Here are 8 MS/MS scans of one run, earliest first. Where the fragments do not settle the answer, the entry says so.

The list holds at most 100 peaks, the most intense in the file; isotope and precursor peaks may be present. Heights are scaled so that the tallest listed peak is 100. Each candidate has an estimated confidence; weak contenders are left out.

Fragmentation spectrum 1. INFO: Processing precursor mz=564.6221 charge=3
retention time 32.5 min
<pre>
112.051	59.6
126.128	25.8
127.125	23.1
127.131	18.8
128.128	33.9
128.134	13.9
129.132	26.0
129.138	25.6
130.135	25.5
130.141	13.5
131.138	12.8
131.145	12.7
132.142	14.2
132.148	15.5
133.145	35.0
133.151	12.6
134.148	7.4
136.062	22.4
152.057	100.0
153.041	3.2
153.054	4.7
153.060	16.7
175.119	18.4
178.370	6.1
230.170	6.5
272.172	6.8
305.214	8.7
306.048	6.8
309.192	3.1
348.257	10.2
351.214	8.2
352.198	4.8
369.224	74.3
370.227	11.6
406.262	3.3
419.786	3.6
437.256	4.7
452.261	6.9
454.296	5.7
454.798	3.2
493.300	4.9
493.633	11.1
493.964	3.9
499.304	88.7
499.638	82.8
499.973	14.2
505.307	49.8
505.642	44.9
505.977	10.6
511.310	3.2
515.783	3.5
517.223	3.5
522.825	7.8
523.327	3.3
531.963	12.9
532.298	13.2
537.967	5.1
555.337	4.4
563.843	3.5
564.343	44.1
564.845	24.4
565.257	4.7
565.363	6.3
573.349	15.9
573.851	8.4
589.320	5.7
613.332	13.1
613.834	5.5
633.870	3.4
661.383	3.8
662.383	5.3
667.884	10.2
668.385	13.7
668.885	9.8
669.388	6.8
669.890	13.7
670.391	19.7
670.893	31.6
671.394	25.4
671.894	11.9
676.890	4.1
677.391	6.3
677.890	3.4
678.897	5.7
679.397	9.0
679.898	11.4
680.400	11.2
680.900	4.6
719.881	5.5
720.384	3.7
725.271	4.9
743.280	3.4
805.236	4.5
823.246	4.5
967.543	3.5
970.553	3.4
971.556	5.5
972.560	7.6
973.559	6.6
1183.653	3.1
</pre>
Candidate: no peptide assigned

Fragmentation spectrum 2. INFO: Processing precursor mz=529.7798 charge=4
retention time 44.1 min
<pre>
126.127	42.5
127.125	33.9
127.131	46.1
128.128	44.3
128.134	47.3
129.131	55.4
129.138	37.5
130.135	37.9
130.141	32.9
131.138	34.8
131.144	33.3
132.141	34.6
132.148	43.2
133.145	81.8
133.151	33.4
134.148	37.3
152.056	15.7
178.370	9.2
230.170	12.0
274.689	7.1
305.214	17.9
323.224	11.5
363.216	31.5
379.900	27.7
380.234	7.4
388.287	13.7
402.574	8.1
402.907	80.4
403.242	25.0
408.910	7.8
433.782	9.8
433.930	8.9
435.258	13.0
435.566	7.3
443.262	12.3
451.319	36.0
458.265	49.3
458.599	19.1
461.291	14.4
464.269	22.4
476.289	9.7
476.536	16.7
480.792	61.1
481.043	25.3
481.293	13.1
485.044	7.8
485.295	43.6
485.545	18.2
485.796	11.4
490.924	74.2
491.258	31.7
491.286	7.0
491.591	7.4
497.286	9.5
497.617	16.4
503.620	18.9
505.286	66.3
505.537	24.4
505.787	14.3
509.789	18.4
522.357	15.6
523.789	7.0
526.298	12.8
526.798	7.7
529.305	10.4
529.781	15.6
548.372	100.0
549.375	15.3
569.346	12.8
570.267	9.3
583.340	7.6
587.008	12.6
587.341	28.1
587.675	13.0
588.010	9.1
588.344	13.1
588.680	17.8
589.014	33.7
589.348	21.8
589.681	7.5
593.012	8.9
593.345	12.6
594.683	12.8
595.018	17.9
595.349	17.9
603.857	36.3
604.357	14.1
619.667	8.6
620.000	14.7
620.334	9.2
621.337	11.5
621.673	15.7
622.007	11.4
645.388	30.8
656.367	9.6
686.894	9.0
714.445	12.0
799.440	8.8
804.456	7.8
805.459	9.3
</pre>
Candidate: [+304.2071]-K[+304.2071]ERDS[+79.9663]PS[+79.9663]PK[+304.2071] (confidence 75%)
Peak assignments: y1 451.319, y2 548.372, y2^2+ 274.689, b2^2+ 433.782, b4^2+ 569.346, b4^3+ 379.900, b5^3+ 435.566, y4-H3PO4 714.445, b5-H3PO4^2+ 603.857, parent-H3PO4^4+ 505.286, parent^4+ 529.781, whole tag 305.214, reporter ion 126.127, reporter ion 127.125, reporter ion 127.131, reporter ion 128.128, reporter ion 128.134, reporter ion 129.131, reporter ion 129.138, reporter ion 130.135, reporter ion 130.141, reporter ion 131.138, reporter ion 131.144, reporter ion 132.141, reporter ion 132.148, reporter ion 133.145, reporter ion 133.151, reporter ion 134.148, b4^3+ 13C 380.234, parent-H3PO4^4+ 13C 505.537, parent-H3PO4^4+ 13C2 505.787, y2 13C 549.375, b5-H3PO4^2+ 13C 604.357

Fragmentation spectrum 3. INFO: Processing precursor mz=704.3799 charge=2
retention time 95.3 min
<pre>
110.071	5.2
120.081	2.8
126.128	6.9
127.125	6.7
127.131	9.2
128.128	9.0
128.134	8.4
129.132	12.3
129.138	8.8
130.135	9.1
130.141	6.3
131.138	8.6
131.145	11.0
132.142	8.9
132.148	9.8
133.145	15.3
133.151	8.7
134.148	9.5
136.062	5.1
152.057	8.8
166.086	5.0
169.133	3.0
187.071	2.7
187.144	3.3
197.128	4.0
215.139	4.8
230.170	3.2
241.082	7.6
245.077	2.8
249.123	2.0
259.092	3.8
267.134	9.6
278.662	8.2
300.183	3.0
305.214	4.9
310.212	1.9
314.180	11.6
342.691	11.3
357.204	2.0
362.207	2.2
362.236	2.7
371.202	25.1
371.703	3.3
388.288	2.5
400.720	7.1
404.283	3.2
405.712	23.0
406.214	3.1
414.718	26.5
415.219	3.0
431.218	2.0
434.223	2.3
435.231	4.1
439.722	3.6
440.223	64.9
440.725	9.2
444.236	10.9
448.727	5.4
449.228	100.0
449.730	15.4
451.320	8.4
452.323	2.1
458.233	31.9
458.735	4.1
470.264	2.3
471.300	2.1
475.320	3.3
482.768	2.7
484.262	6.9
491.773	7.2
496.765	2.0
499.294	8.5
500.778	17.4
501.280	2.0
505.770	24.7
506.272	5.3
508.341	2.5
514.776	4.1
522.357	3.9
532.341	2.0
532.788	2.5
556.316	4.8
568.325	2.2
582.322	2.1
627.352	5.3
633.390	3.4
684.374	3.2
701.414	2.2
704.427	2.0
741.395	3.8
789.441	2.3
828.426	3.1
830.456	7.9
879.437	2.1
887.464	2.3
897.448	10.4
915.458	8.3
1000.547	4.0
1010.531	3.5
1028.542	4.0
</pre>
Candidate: not identified

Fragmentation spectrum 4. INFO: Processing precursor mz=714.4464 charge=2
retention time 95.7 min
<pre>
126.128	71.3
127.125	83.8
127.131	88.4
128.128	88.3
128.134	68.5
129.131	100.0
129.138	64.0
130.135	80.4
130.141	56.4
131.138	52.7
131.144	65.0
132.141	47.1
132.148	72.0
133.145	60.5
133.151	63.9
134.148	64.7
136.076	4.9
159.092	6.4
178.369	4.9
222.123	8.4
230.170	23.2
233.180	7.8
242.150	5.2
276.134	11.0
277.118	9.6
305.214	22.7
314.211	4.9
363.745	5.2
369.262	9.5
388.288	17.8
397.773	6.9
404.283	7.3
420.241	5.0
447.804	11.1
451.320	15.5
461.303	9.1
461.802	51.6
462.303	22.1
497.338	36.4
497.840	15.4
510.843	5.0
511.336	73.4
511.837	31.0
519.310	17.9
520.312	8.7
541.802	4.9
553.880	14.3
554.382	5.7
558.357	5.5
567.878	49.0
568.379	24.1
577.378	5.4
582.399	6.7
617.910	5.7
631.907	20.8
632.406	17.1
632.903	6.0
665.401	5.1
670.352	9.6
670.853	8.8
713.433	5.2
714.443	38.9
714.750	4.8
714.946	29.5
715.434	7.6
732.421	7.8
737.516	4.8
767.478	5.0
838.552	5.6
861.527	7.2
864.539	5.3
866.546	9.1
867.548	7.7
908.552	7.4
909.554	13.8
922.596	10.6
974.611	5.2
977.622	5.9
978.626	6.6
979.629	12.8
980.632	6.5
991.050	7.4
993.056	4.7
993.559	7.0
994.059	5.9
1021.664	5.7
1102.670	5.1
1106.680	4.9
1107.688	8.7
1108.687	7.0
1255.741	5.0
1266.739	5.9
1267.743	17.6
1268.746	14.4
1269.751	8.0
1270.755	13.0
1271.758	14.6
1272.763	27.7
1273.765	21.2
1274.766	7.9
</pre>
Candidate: [+304.2071]-K[+304.2071]GQVIQF (confidence 40%)
Peak assignments: b1 737.516, b3 922.596, b4 1021.664, b4^2+ 511.336, b5^2+ 567.878, b6^2+ 631.907, y2-H2O 276.134, y2-NH3 277.118, parent^2+ 714.443, whole tag 305.214, reporter ion 126.128, reporter ion 127.125, reporter ion 127.131, reporter ion 128.128, reporter ion 128.134, reporter ion 129.131, reporter ion 129.138, reporter ion 130.135, reporter ion 130.141, reporter ion 131.138, reporter ion 131.144, reporter ion 132.141, reporter ion 132.148, reporter ion 133.145, reporter ion 133.151, reporter ion 134.148, b4^2+ 13C 511.837, b5^2+ 13C 568.379, b6^2+ 13C 632.406, b6^2+ 13C2 632.903, parent^2+ 13C 714.946

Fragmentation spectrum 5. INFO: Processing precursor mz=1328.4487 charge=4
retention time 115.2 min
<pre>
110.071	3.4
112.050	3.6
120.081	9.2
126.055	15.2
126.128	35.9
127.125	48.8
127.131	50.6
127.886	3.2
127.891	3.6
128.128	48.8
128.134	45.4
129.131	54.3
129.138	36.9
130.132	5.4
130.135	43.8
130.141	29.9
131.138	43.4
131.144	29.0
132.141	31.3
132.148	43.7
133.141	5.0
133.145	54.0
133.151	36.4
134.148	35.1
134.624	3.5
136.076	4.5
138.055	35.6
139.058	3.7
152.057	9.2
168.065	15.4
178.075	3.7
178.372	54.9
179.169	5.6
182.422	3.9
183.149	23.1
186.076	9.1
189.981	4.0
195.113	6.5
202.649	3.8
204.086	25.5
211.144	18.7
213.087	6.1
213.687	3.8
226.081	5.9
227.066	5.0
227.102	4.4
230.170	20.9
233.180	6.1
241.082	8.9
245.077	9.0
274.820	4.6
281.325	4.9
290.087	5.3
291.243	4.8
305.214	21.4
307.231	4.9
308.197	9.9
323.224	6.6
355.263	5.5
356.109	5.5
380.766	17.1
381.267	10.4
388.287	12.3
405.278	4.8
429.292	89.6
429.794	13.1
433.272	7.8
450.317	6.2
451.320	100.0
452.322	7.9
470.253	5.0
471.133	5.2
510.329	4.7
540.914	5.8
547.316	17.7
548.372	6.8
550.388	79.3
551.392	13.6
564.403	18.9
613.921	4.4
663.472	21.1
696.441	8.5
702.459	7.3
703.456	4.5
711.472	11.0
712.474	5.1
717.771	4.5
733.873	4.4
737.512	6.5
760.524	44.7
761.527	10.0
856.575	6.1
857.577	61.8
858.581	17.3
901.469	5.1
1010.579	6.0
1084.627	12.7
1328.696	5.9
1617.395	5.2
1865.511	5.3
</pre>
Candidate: no reliable match

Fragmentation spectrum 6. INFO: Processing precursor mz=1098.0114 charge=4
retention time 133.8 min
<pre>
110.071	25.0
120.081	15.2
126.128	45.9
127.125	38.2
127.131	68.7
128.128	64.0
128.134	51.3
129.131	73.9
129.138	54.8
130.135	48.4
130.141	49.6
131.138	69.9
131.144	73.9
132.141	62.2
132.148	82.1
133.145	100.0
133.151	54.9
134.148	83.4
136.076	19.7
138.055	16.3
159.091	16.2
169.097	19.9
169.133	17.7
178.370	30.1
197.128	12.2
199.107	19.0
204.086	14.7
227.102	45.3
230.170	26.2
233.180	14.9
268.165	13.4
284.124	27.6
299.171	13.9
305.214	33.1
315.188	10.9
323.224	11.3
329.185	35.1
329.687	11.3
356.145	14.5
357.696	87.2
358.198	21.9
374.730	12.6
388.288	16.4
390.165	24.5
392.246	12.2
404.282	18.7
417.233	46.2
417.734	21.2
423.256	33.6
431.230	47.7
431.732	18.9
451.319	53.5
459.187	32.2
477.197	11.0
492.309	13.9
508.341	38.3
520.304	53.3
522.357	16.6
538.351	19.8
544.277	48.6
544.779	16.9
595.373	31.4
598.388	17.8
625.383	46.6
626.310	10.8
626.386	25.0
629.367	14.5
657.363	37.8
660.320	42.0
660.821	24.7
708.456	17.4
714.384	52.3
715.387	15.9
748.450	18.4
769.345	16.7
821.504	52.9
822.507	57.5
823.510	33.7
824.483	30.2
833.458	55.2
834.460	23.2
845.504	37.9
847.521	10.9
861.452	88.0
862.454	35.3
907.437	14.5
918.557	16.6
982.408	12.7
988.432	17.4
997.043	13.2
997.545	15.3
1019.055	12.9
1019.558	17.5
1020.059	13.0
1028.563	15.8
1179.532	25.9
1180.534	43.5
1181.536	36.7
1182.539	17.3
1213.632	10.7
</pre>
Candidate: unknown

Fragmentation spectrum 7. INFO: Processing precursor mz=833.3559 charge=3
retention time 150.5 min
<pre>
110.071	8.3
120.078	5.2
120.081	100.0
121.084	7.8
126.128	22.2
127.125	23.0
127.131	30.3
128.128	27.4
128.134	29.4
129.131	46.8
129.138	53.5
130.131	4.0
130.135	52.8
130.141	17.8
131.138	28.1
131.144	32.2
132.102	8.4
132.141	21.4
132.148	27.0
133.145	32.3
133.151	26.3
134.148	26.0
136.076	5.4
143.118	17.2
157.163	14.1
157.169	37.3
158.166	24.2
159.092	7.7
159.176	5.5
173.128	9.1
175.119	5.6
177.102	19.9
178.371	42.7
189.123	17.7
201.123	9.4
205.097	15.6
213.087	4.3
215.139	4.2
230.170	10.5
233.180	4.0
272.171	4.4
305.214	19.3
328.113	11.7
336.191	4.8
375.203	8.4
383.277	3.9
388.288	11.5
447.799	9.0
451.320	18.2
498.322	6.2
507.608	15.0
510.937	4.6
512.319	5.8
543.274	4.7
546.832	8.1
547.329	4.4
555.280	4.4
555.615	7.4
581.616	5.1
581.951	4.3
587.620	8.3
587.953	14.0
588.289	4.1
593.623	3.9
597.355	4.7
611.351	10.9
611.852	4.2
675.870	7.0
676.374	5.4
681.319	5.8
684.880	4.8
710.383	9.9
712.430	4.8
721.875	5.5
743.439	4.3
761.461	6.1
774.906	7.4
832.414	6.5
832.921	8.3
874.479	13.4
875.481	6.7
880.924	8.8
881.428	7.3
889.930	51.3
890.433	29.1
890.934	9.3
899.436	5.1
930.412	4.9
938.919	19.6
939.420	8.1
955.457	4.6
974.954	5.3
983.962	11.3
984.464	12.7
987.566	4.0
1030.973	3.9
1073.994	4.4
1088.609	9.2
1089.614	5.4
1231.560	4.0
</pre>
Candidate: unidentified

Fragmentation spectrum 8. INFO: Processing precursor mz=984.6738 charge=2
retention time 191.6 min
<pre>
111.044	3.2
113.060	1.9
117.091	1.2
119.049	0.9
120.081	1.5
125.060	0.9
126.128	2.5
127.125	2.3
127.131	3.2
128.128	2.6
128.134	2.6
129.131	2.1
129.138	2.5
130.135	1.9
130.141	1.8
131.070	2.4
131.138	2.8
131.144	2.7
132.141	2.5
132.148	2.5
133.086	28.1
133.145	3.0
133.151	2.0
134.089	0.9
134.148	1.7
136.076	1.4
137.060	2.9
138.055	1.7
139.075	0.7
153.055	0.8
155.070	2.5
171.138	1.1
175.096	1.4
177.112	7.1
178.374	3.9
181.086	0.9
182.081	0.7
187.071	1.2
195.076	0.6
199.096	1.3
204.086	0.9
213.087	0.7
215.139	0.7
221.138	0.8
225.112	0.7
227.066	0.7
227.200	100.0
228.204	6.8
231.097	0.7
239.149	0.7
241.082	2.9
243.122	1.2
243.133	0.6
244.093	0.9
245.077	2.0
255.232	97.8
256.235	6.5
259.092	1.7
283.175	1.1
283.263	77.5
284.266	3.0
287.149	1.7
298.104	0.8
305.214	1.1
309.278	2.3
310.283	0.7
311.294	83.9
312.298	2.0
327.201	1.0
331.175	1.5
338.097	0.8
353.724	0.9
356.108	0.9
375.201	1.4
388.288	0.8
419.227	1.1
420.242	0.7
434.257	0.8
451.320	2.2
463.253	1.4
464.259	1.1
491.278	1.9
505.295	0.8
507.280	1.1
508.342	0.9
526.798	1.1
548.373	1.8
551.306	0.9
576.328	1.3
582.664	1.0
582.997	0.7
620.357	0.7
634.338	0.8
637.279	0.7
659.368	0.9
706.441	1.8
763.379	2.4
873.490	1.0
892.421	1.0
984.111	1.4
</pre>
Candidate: none found

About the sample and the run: The sample was sourced from Mus musculus. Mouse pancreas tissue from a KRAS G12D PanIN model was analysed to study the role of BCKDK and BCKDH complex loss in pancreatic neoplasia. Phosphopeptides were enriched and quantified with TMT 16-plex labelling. Experimental condition: material: pancreas tissue; extract: phosphopeptide enrichment (Fe-NTA). Protease: trypsin. Precursors were fragmented using HCD; instrument: Orbitrap Fusion Lumos.